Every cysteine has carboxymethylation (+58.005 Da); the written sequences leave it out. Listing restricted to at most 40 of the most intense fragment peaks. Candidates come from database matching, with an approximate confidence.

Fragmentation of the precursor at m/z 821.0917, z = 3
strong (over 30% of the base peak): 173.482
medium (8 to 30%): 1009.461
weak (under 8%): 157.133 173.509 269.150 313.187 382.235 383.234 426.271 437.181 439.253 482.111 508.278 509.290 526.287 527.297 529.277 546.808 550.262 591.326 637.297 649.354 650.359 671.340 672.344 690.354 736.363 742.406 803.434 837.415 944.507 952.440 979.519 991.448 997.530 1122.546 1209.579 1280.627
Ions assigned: 157.133 a(2); 313.187 b(3); 426.271 b(4); 437.181 y(3); 550.262 y(4); 637.297 y(5); 736.363 y(6); 742.406 b(7); 837.415 y(7); 952.440 y(8); 979.519 b(10)-H2O; 991.448 y(9)-H2O; 997.530 b(10); 1009.461 y(9); 1122.546 y(10); 1209.579 y(11)
Assignment: AIQLTQSPASLAASLGDTVSITCR, probability 99%
Modifications: only the fixed ones
Precursor mass error: +0.1 ppm
Intensity explained: 28%
Bonds covered: 13 of 23

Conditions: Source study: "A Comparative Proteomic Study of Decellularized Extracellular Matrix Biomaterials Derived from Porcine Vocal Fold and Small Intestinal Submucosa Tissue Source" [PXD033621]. Species sampled: Sus scrofa. Conditions of this sample: material: small intestinal submucosa; treatment: decellularized (commercial). Digest: trypsin. Note that the instrument was Orbitrap Fusion.